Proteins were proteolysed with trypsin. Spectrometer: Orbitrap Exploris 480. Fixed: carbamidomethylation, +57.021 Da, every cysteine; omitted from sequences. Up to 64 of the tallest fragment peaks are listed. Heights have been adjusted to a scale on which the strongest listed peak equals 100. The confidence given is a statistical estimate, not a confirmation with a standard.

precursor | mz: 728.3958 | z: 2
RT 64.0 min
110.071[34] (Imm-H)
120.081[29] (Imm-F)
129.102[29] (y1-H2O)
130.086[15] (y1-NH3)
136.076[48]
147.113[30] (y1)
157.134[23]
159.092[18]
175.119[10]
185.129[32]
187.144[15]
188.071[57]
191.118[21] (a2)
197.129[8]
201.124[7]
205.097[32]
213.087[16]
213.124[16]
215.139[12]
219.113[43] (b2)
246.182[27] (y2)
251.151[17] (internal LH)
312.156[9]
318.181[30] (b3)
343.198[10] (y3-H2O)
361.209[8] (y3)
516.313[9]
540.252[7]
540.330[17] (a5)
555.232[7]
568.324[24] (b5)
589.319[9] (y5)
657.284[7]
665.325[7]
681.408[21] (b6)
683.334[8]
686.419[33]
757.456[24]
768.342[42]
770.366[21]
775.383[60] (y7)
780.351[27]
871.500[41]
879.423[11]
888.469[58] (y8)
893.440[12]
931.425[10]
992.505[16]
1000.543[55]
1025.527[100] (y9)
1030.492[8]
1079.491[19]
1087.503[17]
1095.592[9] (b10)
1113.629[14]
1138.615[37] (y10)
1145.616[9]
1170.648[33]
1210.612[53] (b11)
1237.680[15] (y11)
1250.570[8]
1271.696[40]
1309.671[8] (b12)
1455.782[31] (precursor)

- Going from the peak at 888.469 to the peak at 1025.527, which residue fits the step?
  The step is 137.058; histidine (H) has residue mass 137.059 and matches it.

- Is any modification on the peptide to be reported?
  No, nothing to report.

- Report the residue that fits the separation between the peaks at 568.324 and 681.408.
  A gap of 113.084 fits leucine or isoleucine (L/I), residue mass 113.084.

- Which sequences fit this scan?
  AFVLHLGELDDVK
Conf.: near certain